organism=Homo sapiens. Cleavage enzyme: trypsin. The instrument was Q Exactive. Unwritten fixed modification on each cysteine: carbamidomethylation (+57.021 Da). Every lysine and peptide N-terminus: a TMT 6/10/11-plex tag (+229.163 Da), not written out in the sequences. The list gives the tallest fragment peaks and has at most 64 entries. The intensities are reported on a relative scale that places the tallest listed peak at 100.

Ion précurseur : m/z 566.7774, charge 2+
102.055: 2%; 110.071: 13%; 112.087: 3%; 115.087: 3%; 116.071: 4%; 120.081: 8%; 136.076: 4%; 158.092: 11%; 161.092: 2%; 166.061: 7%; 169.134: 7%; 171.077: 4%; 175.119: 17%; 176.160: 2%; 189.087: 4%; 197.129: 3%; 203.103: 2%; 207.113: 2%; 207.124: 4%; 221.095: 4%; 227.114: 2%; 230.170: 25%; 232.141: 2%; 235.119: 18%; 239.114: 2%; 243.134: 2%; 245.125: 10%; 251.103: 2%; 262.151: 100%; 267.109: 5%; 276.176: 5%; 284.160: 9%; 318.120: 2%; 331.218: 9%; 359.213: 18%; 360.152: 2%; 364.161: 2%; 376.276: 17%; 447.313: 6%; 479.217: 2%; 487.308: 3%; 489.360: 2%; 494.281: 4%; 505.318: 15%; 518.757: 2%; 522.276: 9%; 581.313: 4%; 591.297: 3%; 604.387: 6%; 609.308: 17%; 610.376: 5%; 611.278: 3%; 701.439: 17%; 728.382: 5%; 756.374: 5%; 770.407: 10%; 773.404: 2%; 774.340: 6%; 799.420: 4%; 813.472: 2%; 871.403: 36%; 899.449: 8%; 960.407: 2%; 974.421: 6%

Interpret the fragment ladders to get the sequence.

Precursor record: m/z 566.7774 | charge 2+ | neutral mass 1131.540 Da.

Beginning at water plus a proton (19.018), read the y ions from the C-terminus:
y1 175.119: +156.101 = R
y2 262.151: +87.032 = S
y? 611.278: +349.127 = tentatively W + Y, order unknown
y? 774.340: +163.062 = Y
From: last y ion; to: whole peptide (MH+); difference: 358.21 = E with the terminal +229.16

b ions in order from the N-terminus, measured from a proton (1.007):
b1 359.213: +358.206 = E with the terminal +229.16
b2 522.276: +163.063 = Y
b3 609.308: +87.032 = S
b4 756.374: +147.066 = F
b5 871.403: +115.029 = D
From the final b ion to the whole peptide (MH+ minus water): 243.13 = tentatively R + S, order unknown

The match is the peptide EYSFDSR. Its calculated mass is 1131.540 Da.

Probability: 0.99
Annotated peaks:
mz,ion
102.055,imm(E)
112.087,imm(R-NH3)
120.081,imm(F)
136.076,imm(Y)
158.092,y1-NH3+
175.119,y1+
230.170,intact tag
245.125,y2-NH3+
251.103,int YS
262.151,y2+
331.218,a1+
359.213,b1+
360.152,y3-NH3+
494.281,a2+
522.276,b2+
581.313,a3+
591.297,b3-H2O+
609.308,b3+
611.278,y5+
728.382,a4+
756.374,b4+
774.340,y6+
871.403,b5+